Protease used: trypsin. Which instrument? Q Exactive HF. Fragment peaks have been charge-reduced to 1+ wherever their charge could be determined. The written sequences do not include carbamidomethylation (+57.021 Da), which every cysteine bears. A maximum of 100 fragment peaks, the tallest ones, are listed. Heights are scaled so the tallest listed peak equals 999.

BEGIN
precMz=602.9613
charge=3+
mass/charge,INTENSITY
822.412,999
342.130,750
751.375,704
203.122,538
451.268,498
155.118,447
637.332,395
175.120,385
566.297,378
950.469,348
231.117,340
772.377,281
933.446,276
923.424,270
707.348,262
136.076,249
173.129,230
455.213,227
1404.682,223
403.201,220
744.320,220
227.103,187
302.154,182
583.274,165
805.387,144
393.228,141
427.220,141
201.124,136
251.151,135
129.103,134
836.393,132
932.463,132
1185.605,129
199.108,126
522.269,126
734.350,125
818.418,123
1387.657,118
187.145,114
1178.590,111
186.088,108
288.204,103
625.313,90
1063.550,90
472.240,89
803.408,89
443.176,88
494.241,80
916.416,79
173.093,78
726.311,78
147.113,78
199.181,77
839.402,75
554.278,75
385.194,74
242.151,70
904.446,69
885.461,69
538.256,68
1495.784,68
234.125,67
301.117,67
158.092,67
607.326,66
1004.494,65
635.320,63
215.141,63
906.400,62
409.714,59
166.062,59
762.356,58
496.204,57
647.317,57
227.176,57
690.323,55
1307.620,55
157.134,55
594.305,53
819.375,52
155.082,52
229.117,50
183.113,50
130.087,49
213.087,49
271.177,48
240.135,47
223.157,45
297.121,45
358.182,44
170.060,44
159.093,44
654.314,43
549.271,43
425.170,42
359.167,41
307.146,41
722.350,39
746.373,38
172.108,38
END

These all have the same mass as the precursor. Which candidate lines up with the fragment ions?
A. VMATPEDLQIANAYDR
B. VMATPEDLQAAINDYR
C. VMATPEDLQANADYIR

C.

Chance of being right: 99%
Fragment matches:
m/z 136.076: Y immonium
m/z 155.082: AT-H2O internal
m/z 158.092: y1-NH3
m/z 173.093: AT internal
m/z 175.120: y1
m/z 186.088: AN internal
m/z 199.108: TP internal
m/z 201.124: DL-CO internal
m/z 203.122: a2
m/z 227.103: PE internal
m/z 229.117: DL internal
m/z 231.117: b2
m/z 242.151: LQ internal
m/z 271.177: y2-NH3
m/z 288.204: y2
m/z 301.117: NAD internal
m/z 302.154: b3
m/z 342.130: PED internal
m/z 385.194: b4-H2O
m/z 403.201: b4
m/z 443.176: TPED internal
m/z 451.268: y3
m/z 455.213: PEDL internal
m/z 549.271: y4-NH3
m/z 566.297: y4
m/z 583.274: PEDLQ internal
m/z 637.332: y5
m/z 654.314: y11^2+
m/z 726.311: b7-H2O
m/z 734.350: y6-NH3
m/z 744.320: b7
m/z 751.375: y6
m/z 805.387: y7-NH3
m/z 822.412: y7
m/z 839.402: b8-H2O
m/z 932.463: y8-H2O
m/z 933.446: y8-NH3
m/z 950.469: y8
m/z 1063.550: y9
m/z 1178.590: y10
m/z 1307.620: y11
m/z 1387.657: y12-NH3
m/z 1404.682: y12